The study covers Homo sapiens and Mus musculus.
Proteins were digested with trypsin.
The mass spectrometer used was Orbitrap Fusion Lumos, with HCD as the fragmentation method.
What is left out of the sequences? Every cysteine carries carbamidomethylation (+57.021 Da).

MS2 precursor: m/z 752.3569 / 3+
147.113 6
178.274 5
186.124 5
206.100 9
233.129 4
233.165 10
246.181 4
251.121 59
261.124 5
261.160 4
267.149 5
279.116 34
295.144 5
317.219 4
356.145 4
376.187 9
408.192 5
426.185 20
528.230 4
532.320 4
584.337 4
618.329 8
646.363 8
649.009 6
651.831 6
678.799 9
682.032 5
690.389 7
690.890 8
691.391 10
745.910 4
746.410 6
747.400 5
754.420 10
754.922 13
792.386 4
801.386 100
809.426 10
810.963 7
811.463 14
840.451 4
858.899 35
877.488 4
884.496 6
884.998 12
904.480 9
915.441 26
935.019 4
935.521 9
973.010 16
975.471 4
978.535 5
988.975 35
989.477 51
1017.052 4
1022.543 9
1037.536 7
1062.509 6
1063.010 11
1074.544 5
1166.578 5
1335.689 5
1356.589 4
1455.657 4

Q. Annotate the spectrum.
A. y1 147.113; y2 246.181; y3 317.219; y8 975.471; y9 1074.544; y11^2+ 651.831; y14^2+ 801.386; y15^2+ 858.899; y16^2+ 915.441; y17^2+ 988.975; y18^2+ 1062.509; b2 279.116; b3 426.185; y14-H2O^2+ 792.386; a2 251.121; int(FL-CO) 233.165; int(FL) 261.160; int(FF-CO) 267.149; int(FF) 295.144; int(FLD) 376.187; int(PSDLD) 528.230; y17^2+ M+1 989.477; y18^2+ M+1 1063.010

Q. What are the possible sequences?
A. MFFLDPSDLDVERDEEAVK - 0.99
Probably co-isolated: NVVHQLSVTLEDLYNGATRK/3 at m/z 753.07, with y5 532.320; y6 646.363; b6 691.391; y7 809.426; b8 877.488; b9 978.535; y9 1037.536; y10 1166.578; b12 1335.689